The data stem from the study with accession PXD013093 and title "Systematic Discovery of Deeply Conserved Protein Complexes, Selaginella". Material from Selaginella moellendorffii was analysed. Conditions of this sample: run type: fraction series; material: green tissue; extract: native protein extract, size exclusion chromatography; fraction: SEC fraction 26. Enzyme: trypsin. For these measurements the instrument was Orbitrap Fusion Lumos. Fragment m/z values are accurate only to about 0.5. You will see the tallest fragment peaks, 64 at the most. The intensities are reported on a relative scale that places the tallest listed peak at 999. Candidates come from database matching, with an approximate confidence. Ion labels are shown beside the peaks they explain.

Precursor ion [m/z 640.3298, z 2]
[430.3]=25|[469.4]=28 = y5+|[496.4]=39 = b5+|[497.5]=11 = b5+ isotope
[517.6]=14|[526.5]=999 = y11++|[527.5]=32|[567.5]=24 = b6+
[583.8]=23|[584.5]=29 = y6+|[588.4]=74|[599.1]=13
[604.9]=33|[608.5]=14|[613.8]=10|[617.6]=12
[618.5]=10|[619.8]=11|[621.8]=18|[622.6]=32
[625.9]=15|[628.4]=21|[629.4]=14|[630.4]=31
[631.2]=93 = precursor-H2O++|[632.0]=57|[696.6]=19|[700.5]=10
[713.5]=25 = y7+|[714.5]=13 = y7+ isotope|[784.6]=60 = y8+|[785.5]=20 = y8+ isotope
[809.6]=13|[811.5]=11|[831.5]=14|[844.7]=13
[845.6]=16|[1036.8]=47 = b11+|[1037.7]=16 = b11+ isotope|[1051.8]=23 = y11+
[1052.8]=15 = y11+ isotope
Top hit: LDPGLAEN(deam)GPAPK, 99%
Mods: deamidation on N8
Mass error: -0.4 ppm
Share of listed intensity explained: 72%
Bonds covered: 6 of 12
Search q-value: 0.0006
Measured neutral mass: 1278.645 Da
Order not shown by the fragments: L1-D2, P3-L5, G9-A11, P12-K13